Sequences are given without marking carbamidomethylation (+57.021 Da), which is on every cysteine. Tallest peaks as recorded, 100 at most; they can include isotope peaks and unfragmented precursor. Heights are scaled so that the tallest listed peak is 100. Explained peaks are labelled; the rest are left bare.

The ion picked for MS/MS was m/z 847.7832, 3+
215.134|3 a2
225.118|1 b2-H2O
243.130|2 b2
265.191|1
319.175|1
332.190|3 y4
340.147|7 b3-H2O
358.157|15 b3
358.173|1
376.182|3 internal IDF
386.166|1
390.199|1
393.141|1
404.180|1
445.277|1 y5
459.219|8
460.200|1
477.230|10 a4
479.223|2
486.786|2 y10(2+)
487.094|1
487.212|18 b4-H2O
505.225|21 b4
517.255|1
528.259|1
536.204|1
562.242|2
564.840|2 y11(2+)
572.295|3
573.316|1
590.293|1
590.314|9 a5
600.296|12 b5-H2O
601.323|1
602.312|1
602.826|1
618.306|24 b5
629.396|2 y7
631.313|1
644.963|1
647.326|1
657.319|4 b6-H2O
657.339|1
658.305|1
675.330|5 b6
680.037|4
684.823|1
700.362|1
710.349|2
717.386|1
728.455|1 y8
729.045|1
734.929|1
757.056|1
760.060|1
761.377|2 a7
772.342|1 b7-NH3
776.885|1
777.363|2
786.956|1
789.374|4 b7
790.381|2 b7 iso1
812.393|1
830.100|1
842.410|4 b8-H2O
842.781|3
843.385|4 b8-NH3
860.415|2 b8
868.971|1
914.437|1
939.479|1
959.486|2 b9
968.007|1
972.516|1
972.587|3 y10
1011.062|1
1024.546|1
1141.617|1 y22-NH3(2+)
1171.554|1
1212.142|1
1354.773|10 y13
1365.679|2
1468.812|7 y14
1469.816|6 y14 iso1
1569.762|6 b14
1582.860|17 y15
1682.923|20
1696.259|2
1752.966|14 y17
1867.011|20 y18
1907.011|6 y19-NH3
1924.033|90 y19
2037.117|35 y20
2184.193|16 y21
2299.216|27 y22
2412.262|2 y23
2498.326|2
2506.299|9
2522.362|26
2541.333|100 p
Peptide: EIDFLGNAVNNPERPFVAILGGAK, probability 99%
Modifications: none | Error: -4.3 ppm | Cleavages seen: 17 of 23 | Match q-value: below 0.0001 | Precursor neutral mass: 2540.328 Da | Residues whose order the peaks leave open: P12-E13, P15-F16, A18-I19, G21-K24

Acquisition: Protein digestion was performed with trypsin.